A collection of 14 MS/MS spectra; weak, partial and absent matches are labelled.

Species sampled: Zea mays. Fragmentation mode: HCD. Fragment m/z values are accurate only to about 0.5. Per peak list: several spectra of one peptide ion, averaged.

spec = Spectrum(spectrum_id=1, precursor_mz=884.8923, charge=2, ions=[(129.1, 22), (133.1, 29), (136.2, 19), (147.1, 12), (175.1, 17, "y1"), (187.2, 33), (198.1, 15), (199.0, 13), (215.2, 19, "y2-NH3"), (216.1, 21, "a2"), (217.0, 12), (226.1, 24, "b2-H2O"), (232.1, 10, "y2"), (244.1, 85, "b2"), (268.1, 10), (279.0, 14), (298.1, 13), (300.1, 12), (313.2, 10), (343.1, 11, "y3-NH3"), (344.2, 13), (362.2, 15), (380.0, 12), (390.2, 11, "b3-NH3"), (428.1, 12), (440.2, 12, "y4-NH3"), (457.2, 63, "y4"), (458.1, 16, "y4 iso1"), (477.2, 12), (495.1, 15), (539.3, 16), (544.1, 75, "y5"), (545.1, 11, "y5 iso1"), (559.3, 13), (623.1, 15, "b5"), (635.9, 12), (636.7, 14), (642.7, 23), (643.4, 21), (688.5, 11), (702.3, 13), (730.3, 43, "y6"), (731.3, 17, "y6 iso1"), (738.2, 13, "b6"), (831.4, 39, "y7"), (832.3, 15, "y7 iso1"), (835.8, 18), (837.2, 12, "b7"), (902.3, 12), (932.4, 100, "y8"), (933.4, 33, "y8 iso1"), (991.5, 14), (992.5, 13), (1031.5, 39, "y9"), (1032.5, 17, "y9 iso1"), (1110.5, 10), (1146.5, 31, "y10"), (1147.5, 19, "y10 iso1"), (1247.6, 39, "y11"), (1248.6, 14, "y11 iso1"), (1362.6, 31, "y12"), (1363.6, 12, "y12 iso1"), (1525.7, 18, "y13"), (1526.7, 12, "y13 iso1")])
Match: N[Deamidated]QYDTDVTTWSPQGR, 0.55; else NQ[Deamidated]YDTDVTTWSPQGR, 0.40

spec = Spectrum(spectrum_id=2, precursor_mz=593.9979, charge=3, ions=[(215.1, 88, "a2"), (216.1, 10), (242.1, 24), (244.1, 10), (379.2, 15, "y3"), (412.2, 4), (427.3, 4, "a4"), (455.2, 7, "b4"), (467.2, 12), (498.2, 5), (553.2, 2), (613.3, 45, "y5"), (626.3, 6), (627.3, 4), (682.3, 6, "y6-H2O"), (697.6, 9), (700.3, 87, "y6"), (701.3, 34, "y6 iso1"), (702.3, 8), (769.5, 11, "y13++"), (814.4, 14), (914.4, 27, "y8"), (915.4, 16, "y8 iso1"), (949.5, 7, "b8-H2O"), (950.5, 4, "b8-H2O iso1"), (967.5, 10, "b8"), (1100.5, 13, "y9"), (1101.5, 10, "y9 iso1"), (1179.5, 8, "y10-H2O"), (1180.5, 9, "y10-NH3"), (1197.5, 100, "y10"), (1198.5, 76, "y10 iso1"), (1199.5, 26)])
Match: LEVLKPWTLSFSFGR, 0.99
Monoisotopic mass: 1778.9719 Da

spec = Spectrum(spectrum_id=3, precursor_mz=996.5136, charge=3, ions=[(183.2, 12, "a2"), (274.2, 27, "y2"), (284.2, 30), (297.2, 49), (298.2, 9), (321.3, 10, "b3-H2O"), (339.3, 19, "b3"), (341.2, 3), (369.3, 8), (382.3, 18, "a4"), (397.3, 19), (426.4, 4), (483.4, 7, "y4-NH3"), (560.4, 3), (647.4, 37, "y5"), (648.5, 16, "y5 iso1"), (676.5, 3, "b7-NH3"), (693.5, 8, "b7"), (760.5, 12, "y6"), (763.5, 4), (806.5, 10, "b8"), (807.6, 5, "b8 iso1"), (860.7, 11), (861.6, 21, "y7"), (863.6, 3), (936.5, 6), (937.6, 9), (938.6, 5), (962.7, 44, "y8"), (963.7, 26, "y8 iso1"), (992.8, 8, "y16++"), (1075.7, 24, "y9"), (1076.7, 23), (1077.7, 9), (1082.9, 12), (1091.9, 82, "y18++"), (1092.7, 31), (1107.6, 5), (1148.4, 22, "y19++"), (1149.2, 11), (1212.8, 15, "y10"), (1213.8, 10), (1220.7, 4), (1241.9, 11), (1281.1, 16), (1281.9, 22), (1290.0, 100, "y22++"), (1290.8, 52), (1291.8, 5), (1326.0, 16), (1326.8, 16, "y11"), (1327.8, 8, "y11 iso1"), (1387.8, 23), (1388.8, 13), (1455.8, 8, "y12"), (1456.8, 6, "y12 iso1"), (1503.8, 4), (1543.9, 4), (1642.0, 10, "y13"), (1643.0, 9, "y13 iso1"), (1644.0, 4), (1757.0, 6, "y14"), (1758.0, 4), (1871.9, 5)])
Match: LPQAPGELPTLNDWENHLTTIFPEVR, 0.99
Monoisotopic mass: 2986.5189 Da

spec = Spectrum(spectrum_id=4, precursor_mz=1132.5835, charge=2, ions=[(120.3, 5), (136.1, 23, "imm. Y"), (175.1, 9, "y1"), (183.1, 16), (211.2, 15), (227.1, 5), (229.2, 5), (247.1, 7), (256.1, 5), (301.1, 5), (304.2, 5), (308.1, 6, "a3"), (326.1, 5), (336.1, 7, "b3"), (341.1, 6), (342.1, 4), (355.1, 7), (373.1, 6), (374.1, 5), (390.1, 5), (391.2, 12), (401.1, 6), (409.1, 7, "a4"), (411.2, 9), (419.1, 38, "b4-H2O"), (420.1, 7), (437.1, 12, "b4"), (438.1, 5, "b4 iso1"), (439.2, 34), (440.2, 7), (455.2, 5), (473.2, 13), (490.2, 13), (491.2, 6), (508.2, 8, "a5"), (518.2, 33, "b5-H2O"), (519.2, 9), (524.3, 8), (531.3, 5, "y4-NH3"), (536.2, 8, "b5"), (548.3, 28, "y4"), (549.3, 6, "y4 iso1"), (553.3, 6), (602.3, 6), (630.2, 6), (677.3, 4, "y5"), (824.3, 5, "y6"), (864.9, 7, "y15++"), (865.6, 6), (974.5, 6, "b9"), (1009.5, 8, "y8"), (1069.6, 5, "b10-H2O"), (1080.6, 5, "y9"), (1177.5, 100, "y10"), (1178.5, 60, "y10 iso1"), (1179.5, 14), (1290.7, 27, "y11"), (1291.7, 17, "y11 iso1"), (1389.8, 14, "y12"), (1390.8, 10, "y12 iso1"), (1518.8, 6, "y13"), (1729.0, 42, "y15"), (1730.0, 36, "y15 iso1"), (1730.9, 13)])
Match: N[Deamidated]GYTVPLEVLPAGQFEPLYR, 0.99
Monoisotopic mass: 2263.1525 Da

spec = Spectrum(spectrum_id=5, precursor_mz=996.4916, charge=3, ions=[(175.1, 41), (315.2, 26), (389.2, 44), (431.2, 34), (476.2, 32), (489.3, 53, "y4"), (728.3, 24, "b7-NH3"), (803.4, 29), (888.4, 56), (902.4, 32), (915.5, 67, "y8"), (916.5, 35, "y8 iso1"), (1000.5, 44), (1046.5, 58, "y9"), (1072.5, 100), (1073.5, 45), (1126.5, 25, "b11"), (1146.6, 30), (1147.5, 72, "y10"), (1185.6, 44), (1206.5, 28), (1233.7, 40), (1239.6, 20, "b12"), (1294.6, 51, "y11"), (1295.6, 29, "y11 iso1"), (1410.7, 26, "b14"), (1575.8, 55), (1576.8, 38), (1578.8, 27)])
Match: LMNGNNTGPINLGNPGEFTMLELAENVK, 0.90
Monoisotopic mass: 2986.4528 Da

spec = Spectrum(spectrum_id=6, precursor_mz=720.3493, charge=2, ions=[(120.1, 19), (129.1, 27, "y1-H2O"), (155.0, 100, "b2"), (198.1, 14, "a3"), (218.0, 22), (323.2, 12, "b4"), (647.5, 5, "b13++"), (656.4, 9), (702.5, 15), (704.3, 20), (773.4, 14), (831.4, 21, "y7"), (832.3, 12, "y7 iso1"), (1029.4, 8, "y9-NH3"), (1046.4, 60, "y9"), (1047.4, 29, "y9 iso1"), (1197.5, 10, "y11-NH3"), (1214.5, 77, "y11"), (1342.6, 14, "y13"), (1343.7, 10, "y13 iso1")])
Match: PGAPASQQSPEGWK, 0.90
Monoisotopic mass: 1438.6841 Da

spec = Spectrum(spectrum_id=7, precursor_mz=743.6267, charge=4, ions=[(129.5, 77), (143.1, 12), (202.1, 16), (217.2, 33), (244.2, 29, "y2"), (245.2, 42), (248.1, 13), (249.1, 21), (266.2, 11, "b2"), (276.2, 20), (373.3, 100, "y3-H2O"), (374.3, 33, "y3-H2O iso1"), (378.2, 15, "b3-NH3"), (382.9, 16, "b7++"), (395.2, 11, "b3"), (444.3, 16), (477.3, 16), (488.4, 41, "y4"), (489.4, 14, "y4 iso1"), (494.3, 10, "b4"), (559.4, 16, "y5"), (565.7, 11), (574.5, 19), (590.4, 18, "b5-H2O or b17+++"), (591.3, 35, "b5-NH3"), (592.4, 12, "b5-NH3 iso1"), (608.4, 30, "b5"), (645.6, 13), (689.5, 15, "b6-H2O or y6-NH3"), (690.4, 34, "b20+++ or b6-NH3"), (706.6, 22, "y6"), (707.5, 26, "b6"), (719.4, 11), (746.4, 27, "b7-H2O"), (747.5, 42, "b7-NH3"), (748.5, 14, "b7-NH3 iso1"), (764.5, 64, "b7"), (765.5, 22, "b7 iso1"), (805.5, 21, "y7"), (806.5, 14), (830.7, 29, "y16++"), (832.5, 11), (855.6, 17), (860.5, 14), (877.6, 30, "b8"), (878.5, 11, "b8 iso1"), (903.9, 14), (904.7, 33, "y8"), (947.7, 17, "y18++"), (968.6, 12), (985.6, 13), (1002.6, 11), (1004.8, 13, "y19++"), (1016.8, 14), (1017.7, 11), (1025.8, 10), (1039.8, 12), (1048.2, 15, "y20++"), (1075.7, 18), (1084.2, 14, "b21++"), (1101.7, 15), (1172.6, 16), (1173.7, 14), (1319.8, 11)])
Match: QHEVNVGISNSFGFGGHNSVVVFAPFKP, 0.99
Monoisotopic mass: 2970.4777 Da

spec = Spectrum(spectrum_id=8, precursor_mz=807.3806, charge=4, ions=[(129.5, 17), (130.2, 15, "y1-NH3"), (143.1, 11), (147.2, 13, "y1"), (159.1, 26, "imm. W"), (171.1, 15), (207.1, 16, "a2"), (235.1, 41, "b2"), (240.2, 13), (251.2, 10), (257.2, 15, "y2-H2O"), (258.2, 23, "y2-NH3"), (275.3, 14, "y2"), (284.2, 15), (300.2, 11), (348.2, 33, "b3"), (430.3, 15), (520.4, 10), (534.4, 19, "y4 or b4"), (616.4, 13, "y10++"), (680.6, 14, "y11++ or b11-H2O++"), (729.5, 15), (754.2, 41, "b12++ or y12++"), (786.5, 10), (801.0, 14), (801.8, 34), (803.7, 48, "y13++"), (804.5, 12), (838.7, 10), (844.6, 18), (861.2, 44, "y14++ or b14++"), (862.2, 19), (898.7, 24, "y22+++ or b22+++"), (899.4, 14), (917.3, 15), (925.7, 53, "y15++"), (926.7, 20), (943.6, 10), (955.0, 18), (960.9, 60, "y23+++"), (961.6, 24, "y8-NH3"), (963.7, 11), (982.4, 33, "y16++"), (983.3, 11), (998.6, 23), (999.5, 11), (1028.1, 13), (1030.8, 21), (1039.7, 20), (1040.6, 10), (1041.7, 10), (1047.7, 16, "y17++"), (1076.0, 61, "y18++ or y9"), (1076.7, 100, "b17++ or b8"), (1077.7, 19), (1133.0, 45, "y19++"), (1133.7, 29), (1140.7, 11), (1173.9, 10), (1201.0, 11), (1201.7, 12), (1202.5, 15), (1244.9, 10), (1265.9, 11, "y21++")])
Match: M[Oxidation]SLWYEHLGMLEDVFQRPESVEC[Carbamidomethyl]VQK, 0.98
Monoisotopic mass: 3225.4933 Da

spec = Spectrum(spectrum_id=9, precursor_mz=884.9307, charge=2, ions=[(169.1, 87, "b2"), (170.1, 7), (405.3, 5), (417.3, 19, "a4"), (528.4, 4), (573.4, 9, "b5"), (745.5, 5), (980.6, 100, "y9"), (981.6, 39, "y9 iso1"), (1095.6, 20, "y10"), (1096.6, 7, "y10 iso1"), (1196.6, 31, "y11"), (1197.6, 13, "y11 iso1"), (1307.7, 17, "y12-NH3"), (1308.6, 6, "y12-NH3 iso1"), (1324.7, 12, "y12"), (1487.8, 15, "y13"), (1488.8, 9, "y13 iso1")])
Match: PALYQTDPSGTFSAWK, 0.90
Monoisotopic mass: 1767.8468 Da

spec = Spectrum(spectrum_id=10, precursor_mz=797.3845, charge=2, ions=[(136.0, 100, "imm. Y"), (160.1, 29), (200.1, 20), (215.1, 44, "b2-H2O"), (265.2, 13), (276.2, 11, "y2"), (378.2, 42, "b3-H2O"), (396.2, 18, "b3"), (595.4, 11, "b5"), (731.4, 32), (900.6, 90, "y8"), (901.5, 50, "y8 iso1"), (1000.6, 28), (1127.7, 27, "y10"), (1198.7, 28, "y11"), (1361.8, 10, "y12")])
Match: MTYAQVAVYGFSEK, 0.99
Monoisotopic mass: 1592.7545 Da

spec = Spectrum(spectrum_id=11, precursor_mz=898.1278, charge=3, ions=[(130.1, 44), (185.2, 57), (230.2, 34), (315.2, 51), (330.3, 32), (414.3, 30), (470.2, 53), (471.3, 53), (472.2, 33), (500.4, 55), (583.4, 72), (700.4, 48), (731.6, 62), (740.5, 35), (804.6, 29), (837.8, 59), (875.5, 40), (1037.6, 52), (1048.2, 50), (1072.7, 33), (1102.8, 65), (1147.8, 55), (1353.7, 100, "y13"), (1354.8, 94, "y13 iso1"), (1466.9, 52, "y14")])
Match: LGDNAEVLGYGHLGDGNLHLNIVSSK, 0.60

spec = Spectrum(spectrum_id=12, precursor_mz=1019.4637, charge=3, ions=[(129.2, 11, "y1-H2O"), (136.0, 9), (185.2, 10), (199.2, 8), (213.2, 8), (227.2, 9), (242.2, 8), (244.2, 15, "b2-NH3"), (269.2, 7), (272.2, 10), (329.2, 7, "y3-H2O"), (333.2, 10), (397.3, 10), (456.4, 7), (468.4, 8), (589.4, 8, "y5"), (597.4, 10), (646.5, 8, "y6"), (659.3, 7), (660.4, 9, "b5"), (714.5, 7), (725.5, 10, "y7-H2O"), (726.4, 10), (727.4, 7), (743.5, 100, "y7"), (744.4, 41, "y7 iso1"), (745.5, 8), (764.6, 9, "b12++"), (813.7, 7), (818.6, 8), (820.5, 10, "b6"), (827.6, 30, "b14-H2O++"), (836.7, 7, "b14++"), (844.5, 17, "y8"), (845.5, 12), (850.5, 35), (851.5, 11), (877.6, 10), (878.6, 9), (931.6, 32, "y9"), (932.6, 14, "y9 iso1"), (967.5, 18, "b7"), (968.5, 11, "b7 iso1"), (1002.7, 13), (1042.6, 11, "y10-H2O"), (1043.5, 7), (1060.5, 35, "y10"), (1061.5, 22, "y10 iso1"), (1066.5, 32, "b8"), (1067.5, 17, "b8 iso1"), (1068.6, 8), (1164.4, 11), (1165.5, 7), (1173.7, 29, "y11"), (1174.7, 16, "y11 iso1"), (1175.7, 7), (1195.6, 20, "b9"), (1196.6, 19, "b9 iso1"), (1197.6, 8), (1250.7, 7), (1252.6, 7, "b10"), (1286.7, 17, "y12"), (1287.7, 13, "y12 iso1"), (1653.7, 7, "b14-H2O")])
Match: LFFHDC[Carbamidomethyl]FVEGC[Carbamidomethyl]DGSVLIESTPGNQAEK, 0.99
Monoisotopic mass: 3055.3692 Da

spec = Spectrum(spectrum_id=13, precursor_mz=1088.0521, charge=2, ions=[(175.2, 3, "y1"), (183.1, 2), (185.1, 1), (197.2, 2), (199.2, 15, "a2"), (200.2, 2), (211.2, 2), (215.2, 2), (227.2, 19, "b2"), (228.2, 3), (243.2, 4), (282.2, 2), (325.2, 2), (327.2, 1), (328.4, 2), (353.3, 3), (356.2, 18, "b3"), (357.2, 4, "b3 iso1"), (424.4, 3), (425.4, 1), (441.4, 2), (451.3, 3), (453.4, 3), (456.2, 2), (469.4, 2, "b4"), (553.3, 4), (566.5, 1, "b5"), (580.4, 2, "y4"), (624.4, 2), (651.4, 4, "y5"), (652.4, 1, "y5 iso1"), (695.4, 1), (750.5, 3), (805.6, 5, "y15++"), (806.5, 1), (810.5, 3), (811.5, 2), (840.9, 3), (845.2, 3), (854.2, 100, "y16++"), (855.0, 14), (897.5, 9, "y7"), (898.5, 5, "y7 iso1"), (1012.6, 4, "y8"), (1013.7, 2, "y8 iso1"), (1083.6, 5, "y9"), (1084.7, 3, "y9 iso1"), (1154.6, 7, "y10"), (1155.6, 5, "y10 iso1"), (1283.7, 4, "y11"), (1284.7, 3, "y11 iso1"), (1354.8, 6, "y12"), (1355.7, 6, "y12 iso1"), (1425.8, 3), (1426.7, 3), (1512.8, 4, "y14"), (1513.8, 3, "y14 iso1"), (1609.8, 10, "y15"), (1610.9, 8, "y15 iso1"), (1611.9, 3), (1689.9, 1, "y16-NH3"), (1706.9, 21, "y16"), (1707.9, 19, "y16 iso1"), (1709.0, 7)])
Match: LLELPPSAAEAADFVAEFER, 0.99
Monoisotopic mass: 2174.0895 Da

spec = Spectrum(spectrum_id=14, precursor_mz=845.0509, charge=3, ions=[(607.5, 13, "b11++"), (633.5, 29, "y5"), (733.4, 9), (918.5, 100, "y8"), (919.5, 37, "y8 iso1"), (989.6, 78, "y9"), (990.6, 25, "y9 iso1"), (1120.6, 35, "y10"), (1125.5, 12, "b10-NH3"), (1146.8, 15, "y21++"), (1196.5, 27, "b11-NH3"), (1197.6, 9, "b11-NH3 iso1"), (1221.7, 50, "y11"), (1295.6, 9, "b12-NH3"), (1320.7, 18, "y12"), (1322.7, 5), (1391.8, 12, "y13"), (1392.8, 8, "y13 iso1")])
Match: QIAC[Carbamidomethyl]GDSHC[Carbamidomethyl]LAVTMAGEVQSWGR, 0.90
Monoisotopic mass: 2532.1308 Da